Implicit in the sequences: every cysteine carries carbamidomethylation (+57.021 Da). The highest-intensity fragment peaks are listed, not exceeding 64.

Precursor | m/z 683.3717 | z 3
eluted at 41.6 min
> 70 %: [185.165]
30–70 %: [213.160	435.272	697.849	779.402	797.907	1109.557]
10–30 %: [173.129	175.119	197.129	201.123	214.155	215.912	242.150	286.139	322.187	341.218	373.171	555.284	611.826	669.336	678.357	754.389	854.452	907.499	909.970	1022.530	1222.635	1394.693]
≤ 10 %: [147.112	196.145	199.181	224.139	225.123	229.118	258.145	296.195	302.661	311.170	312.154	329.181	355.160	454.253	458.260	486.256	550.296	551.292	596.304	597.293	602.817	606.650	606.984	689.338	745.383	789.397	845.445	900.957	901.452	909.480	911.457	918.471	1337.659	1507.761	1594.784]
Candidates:
  VIQLSLGDLSDKTQDIFR (prob. 99%)
Modified residues: none
Elemental formula: C90H150N24O30
Calculated monoisotopic mass: 2047.0950 Da
Precursor error: -0.8 ppm
Explained intensity: 84%
Order not fixed by the main ion series: V1-I2
Annotated peaks: 175.119: y(1); 322.187: y(2); 435.272: y(3); 550.296: y(4); 678.357: y(5); 779.402: y(6); 907.499: y(7); 454.253: y(7)^2; 1022.530: y(8); 1109.557: y(9); 555.284: y(9)^2; 1222.635: y(10); 611.826: y(10)^2; 1337.659: y(11); 669.336: y(11)^2; 1394.693: y(12); 697.849: y(12)^2; 1507.761: y(13); 754.389: y(13)^2; 797.907: y(14)^2; 854.452: y(15)^2; 918.471: y(16)^2; 213.160: b(2); 341.218: b(3); 602.817: y(10)-18^2; 689.338: y(12)-17^2; 745.383: y(13)-18^2; 789.397: y(14)-17^2; 845.445: y(15)-18^2; 909.480: y(16)-18^2; 909.970: y(16)-17^2; 185.165: a(2); 173.129: internal LS-28; 201.123: internal LS; 214.155: internal IQ-28; 229.118: internal DL; 242.150: internal IQ; 258.145: internal SLG; 286.139: internal LGD; 311.170: internal QLS-18; 329.181: internal QLS; 373.171: internal SLGD

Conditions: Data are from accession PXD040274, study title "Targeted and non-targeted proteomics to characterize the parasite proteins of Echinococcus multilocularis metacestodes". Derived from Echinococcus multilocularis. Experimental condition: material: metacestode vesicle tissue; method: nanoLC C18, Q Exactive, data-dependent label-free. Digested with trypsin. Precursors were fragmented using HCD.